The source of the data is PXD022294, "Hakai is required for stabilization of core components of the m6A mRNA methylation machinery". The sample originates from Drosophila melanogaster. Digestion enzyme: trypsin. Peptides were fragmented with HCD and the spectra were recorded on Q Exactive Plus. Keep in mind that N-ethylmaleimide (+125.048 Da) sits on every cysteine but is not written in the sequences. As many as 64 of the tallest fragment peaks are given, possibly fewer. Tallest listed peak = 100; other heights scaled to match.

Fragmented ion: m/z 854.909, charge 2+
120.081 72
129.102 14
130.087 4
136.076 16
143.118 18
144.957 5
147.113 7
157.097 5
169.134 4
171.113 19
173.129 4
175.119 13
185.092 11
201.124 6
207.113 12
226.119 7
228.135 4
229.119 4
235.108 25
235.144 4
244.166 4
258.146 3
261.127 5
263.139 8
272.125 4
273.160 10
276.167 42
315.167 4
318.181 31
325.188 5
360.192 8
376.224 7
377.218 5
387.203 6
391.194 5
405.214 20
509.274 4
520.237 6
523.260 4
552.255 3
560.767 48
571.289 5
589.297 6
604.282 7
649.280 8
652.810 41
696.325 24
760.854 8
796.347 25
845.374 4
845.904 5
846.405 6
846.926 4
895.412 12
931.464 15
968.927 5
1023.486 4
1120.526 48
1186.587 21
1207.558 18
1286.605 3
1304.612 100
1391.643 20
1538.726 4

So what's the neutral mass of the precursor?
1707.803 Da. Working: subtract the proton mass 1.00728 from the m/z, then multiply by 2.

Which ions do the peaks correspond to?
175.119 -> y1; 276.167 -> y2; 391.194 -> y3; 520.237 -> y4; 649.280 -> y5; 796.347 -> y6; 895.412 -> y7; 1120.526 -> y9; 560.767 -> y9^2+; 1207.558 -> y10; 604.282 -> y10^2+; 1304.612 -> y11; 652.810 -> y11^2+; 1391.643 -> y12; 696.325 -> y12^2+; 1538.726 -> y13; 171.113 -> b2; 318.181 -> b3; 405.214 -> b4; 589.297 -> b6; 552.255 -> y9-NH3^2+; 1286.605 -> y11-H2O; 760.854 -> y13-H2O^2+; 387.203 -> b4-H2O; 571.289 -> b6-H2O; 143.118 -> a2; 377.218 -> a4; 845.904 -> precursor-H2O^2+; 846.405 -> precursor-NH3^2+; 157.097 -> internal SP-CO; 185.092 -> internal SP; 207.113 -> internal FS-CO; 226.119 -> internal PQ; 228.135 -> internal QV; 235.108 -> internal FS; 272.125 -> internal SPS; 325.188 -> internal PQV; 509.274 -> internal PSPQV; 120.081 -> imm(F)

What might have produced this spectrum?
#1 GLFSPSPQVFEEDTR, very high

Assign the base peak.
The peak at m/z 1304.612 is assigned to y11, which represents the last 11 residues (PSPQVFEEDTR), charge 1+.

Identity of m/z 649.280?
The annotation at m/z 649.280 is y5, which stands for the last 5 residues (EEDTR), charge 1+.

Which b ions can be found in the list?
b2, b3, b4 and b6.

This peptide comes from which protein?
Supporter of activation of yellow protein (e(y)3, Q9VWF2), residues 1221 to 1235.